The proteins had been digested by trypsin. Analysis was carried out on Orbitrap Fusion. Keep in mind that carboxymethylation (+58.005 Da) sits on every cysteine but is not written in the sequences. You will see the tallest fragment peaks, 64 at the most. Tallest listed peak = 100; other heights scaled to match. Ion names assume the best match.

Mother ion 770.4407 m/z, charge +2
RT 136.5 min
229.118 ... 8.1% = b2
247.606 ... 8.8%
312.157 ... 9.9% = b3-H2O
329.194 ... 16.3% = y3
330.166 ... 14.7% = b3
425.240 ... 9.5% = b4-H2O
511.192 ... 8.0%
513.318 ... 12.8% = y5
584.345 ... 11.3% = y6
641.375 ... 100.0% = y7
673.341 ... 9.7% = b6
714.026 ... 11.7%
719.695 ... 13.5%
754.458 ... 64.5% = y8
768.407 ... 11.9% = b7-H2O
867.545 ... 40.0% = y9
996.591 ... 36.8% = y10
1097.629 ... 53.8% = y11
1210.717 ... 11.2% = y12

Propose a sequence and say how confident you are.
LDTLTELLGAALGPR
Estimated confidence: confident
Alternatives: none in contention